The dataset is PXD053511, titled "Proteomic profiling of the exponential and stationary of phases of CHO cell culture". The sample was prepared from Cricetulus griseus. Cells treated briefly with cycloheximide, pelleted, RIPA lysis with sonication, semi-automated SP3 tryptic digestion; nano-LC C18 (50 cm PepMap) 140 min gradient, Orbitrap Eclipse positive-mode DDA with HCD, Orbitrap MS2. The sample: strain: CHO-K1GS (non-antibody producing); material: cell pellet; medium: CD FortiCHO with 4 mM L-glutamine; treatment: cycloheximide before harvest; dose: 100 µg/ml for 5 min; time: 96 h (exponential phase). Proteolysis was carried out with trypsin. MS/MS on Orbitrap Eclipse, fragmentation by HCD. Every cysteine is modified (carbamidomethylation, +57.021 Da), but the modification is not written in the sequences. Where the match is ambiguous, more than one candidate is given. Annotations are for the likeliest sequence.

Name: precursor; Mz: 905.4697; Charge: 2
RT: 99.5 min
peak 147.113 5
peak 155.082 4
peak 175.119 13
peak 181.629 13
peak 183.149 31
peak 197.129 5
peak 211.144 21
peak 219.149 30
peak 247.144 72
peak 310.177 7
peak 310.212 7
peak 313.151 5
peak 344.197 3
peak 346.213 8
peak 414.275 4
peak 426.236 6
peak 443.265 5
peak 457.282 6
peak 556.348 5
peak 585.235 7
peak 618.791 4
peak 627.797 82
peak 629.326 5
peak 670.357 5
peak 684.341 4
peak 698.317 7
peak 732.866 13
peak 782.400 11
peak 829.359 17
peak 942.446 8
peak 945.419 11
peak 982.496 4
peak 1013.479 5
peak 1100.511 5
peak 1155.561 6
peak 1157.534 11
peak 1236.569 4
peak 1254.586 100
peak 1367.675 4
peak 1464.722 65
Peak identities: 147.113 y1 | 155.082 int PG | 183.149 int PL-CO | 197.129 int VP | 211.144 int PL | 219.149 a2 | 247.144 b2 | 310.177 y2 | 310.212 int VPL | 313.151 int PGSA | 344.197 int FVP | 346.213 b3 | 426.236 int PGSAI | 443.265 b4 | 457.282 int FVPL | 556.348 b5 | 585.235 y4 | 618.791 y11-H2O++ | 627.797 y11++ | 684.341 y12++ | 698.317 y5 | 732.866 y13++ | 782.400 y14++ | 829.359 y6 | 942.446 y7 | 1013.479 y8 | 1100.511 y9 | 1157.534 y10 | 1236.569 y11-H2O | 1254.586 y11 | 1367.675 y12 | 1464.722 y13
Best hit: VFVPLPGSAIMLCDYK (prob. 0.99)
Modified residues: only the fixed ones | Monoisotopic mass: 1808.9205 Da | Explained intensity: 90% | Bond coverage: 13 of 15 | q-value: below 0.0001 | Protein's organism: Cricetulus griseus | Neutral mass: 1808.925 Da | Order not fixed by the main ion series: V1-F2, C13-D14